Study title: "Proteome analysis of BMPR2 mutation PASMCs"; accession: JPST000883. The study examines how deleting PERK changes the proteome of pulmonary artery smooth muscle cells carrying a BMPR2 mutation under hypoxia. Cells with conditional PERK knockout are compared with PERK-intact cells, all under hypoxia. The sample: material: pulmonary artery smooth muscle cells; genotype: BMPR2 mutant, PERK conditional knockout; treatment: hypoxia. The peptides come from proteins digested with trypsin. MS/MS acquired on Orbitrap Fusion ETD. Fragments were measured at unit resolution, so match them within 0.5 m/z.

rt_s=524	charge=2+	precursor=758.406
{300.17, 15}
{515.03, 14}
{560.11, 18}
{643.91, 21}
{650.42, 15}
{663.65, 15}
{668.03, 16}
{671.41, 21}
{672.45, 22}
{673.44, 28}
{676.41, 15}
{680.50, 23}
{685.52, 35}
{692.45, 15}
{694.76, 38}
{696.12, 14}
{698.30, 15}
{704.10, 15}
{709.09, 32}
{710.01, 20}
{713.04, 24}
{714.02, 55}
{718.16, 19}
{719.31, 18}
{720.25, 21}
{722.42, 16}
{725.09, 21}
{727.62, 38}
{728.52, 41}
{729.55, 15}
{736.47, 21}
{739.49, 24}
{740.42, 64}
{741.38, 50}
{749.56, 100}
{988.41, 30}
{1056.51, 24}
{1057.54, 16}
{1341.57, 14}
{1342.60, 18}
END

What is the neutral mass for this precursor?
1514.797 Da, the result of (m/z minus 1.00728) times 2.

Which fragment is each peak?
y9 at 988.41 | y12^2 +EVE at 673.44 | y13^2 +A at 709.09 | b3 +VAE at 300.17 | b7 at 714.02 | b10 +KVD at 1056.51 | b13^2 +NKA at 685.52 | b7-H2O at 696.12 | a13 at 1341.57 | precursor-H2O^2 at 749.56 | b10 M+1 at 1057.54

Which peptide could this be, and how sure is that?
VAEVEGEKVDNKAK (confident)

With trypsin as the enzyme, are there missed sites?
Count: 2. Location: after K8 and K12.

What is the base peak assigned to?
Peak m/z 749.56 -> precursor-H2O^2: the whole peptide after loss of water.

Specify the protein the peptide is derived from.
Mitochondrial proton/calcium exchanger protein (Letm1, Q9Z2I0), residues 451 to 464.